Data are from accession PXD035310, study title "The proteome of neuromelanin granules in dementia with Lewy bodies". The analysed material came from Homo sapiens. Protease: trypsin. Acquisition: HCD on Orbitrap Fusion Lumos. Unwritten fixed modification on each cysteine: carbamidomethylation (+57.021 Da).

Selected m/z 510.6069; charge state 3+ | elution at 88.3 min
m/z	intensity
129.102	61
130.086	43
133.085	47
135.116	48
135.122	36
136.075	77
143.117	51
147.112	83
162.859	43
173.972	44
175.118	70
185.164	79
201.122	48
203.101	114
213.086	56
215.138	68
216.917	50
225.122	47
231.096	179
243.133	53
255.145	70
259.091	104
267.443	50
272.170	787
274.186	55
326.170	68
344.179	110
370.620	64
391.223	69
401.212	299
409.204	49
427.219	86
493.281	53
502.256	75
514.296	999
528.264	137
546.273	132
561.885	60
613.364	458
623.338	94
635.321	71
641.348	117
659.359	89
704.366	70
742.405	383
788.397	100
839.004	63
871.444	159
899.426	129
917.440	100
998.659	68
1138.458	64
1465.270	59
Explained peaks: 175.118 is y1; 203.101 is a2; 213.086 is b2-H2O; 215.138 is internal LT; 225.122 is internal EL-H2O; 231.096 is b2; 243.133 is internal EL; 255.145 is y2-NH3; 259.091 is internal EE; 272.170 is y2; 326.170 is b3-H2O; 344.179 is b3; 401.212 is y3; 427.219 is b4-H2O; 514.296 is y4; 528.264 is b5-H2O; 546.273 is b5; 613.364 is y5; 641.348 is b6-H2O; 659.359 is b6; 742.405 is y6; 788.397 is b7; 871.444 is y7; 899.426 is b8-H2O; 917.440 is b8
Call: TELTTLEEVLEPR
Match confidence: 0.99
Modified residues: none
Elemental formula: C66H112N16O25
Precursor error: +0.3 ppm
Matched intensity: 75%
Bonds covered: 10 of 12
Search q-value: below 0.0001
Organism: Homo sapiens
Observed mass: 1528.799 Da